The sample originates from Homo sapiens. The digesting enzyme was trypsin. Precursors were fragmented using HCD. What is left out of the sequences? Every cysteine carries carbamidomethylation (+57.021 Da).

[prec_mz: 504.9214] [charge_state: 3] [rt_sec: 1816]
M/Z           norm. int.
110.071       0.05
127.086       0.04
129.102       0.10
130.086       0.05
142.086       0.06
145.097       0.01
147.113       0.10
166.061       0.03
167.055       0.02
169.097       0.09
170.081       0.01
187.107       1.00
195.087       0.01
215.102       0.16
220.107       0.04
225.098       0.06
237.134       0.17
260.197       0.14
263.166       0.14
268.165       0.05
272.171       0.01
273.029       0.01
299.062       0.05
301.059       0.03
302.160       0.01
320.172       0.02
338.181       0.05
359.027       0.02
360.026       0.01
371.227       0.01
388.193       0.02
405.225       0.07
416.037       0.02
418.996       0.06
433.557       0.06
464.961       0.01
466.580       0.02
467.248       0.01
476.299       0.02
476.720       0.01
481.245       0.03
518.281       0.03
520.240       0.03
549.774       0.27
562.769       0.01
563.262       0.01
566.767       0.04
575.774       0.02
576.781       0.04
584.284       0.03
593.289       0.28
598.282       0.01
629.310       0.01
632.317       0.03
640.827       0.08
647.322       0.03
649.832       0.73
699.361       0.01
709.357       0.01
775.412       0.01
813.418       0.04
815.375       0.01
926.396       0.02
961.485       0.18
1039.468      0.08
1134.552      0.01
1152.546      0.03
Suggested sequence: DVLSHGEKEEELK
Probability correct: 0.99
Calculated monoisotopic mass: 1511.7468 Da; Mass error: -2.9 ppm; Explained intensity: 72%; Backbone bonds with an ion: 11 of 12; From protein: Ninein (NIN, Q8N4C6); Organism: Homo sapiens
Peak annotations: 110.07: H immonium; 129.10: y1-H2O; 130.09: y1-NH3; 147.11: y1; 187.11: a2; 195.09: int. HG; 215.10: b2; 225.10: int. SH; 260.20: y2; 320.17: int. LSH-H2O; 338.18: int. LSH; 371.23: y3-H2O; 433.56: y11³⁺; 466.58: y12³⁺; 481.25: y8²⁺; 518.28: y4; 549.77: y9²⁺; 562.77: b10²⁺; 584.28: y10-H2O²⁺; 593.29: y10²⁺; 629.31: y5-H2O; 640.83: y11-H2O²⁺; 647.32: y5; 649.83: y11²⁺; 699.36: y12²⁺; 775.41: y6; 961.49: y8